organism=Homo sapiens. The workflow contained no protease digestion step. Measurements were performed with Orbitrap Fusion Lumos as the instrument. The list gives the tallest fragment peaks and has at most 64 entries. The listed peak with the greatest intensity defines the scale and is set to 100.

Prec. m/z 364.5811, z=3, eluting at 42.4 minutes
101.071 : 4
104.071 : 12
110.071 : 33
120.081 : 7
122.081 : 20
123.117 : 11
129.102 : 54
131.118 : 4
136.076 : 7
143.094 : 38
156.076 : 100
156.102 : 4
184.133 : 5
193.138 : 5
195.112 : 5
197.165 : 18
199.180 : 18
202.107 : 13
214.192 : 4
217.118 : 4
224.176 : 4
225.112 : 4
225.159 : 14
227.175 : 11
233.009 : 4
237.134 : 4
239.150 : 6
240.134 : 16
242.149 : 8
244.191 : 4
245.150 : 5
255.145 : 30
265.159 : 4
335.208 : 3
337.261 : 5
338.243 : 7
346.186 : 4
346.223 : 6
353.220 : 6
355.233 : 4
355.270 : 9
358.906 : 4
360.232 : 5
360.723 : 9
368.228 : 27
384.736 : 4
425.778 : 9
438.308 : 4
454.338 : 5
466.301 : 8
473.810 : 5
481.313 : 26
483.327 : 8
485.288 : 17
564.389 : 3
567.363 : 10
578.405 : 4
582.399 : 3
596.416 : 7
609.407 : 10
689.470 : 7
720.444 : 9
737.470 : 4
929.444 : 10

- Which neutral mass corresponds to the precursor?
  1090.721 Da; that is (m/z − 1.00728) times 3.

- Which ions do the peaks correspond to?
  y1 156.076, y2 255.145, y3 368.228, y4 481.313, y5 609.407, y6 737.470, y7(2+) 425.778, b3 355.270, b4 483.327, y2-18 237.134, y6-17 720.444, y6-17(2+) 360.723, y8-17(2+) 473.810, b2-18 224.176, b2-17 225.159, b3-18 337.261, b3-17 338.243, b4-17 466.301, a2 214.192, precursor-17(3+) 358.906, internal-LL-28 199.180, internal-LL 227.175, internal-LQ 242.149, internal-LLQ 355.233, internal-KLLV 454.338, Imm-Q 101.071, Imm-H 110.071

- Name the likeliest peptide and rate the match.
  #1 KLLQKLLVH, 99%

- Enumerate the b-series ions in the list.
  b3 and b4.

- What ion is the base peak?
  The peak at m/z 156.076 is the ion y1, which here means the last residue (H), charge 1+.

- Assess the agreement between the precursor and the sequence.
  Theoretical m/z 364.5815; mass error -1.1 ppm.